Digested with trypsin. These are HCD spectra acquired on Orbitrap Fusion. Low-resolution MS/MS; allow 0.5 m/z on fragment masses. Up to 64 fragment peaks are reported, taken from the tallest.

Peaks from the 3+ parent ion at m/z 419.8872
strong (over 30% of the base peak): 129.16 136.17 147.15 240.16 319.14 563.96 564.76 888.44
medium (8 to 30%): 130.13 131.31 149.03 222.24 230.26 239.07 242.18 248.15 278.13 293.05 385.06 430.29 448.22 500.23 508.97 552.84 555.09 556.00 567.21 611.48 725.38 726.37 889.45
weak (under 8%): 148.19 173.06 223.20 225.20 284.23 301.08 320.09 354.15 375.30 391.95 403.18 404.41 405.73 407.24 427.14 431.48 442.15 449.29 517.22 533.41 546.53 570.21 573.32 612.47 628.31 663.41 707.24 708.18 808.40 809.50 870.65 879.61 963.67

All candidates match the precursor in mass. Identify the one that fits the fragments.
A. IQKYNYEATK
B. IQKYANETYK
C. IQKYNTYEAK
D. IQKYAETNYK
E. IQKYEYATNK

Pick A, IQKYNYEATK. Matches among the b and y ions: 12 for A, 7 for B, 8 for C, 7 for D and 8 for E.

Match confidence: near certain, 99%
Ion assignments:
* 129.16 = y1-H2O
* 136.17 = Imm-Y
* 147.15 = y1
* 230.26 = y2-H2O
* 242.18 = b2
* 248.15 = y2
* 319.14 = y3
* 405.73 = b6++
* 430.29 = y4-H2O
* 431.48 = y4-H2O isotope
* 448.22 = y4
* 449.29 = y4 isotope
* 500.23 = y8-NH3++ or y8-H2O++
* 508.97 = y8++
* 533.41 = b4
* 563.96 = y9-H2O++
* 611.48 = y5
* 612.47 = y5 isotope
* 725.38 = y6
* 726.37 = y6 isotope
* 888.44 = y7
* 889.45 = y7 isotope